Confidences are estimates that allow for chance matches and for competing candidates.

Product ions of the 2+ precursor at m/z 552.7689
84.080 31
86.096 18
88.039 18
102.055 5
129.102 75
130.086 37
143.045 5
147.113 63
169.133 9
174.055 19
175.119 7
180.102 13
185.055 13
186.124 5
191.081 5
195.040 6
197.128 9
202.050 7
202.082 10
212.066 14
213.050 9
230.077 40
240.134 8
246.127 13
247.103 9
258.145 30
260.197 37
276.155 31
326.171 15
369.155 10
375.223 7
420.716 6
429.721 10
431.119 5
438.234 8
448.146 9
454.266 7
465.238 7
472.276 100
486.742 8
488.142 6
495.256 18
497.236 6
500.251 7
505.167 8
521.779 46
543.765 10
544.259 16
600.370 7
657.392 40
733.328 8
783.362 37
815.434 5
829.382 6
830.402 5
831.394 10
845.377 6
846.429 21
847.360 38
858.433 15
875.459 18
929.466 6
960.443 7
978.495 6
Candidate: DNW(+31.99)GKPVEK - highly likely
Modifications: dioxidation on W3
Elemental formula: C48H73N13O17
Mass error: -1.3 ppm
Order not shown by the fragments: none
Ion assignments:
84.080 31 immonium K-NH3
86.096 18 ?
88.039 18 a_1
102.055 5 immonium E
129.102 75 y_1-H2O
130.086 37 y_1-NH3
143.045 5 ?
147.113 63 y_1
169.133 9 int. PV-CO
174.055 19 ?
175.119 7 ?
180.102 13 ?
185.055 13 ?
186.124 5 int. GK
191.081 5 ?
195.040 6 ?
197.128 9 int. PV
202.050 7 ?
202.082 10 a_2
212.066 14 b_2-H2O
213.050 9 b_2-NH3
230.077 40 b_2
240.134 8 ?
246.127 13 ?
247.103 9 ?
258.145 30 y_2-H2O
260.197 37 ?
276.155 31 y_2
326.171 15 int. PVE
369.155 10 ?
375.223 7 y_3
420.716 6 ?
429.721 10 y_7-NH3²⁺
431.119 5 b_3-NH3
438.234 8 y_7²⁺
448.146 9 b_3
454.266 7 y_4-H2O
465.238 7 ?
472.276 100 y_4
486.742 8 y_8-NH3²⁺
488.142 6 b_4-NH3
495.256 18 y_8²⁺
497.236 6 ?
500.251 7 ?
505.167 8 b_4
521.779 46 ?
543.765 10 prec-H2O²⁺
544.259 16 prec-NH3²⁺
600.370 7 y_5
657.392 40 y_6
733.328 8 ?
783.362 37 ?
815.434 5 ?
829.382 6 b_7
830.402 5 ?
831.394 10 ?
845.377 6 ?
846.429 21 ?
847.360 38 ?
858.433 15 y_7-NH3
875.459 18 y_7
929.466 6 ?
960.443 7 ?
978.495 6 ?

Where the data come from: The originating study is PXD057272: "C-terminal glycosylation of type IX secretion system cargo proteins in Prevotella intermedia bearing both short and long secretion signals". Organism: Prevotella intermedia ATCC 25611 = DSM 20706. Conditions of this sample: strain: ATCC 25611; medium: brain-heart infusion and tryptic soy broth with hemin, vitamin K and cysteine; time: 24 h growth. The protease used was trypsin. Mass spectrometer used: Orbitrap Fusion Lumos.